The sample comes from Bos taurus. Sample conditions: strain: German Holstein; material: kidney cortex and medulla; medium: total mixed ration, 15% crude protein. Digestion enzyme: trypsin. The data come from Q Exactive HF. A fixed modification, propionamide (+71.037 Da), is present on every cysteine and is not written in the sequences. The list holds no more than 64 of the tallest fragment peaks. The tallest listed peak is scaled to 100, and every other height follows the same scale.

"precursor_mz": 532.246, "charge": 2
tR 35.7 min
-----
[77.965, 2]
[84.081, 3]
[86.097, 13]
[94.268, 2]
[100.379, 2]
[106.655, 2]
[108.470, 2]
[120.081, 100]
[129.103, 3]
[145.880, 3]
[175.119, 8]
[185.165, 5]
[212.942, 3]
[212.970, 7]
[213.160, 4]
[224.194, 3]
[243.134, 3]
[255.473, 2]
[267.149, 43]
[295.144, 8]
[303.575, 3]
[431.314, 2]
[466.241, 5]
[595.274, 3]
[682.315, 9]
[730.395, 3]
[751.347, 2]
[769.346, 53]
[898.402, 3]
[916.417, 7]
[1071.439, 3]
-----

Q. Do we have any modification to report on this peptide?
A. No, there is none to report.

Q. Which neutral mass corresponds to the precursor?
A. Mass (neutral) 1062.477 Da, computed as (m/z − 1.00728) × 2.

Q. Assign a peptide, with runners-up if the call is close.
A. FFSSEQYR (99%)

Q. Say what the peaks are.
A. immonium F (120.081); y1 (175.119); a2 (267.149); b2 (295.144); y3 (466.241); y5 (682.315); y6 (769.346); y7-H2O (898.402); y7 (916.417)

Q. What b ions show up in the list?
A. b2.

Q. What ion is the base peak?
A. The ion immonium F gives the peak at m/z 120.081; it corresponds to the immonium ion of phenylalanine.

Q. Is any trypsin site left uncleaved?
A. It has none.

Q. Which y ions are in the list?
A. y1, y3, y5, y6 and y7.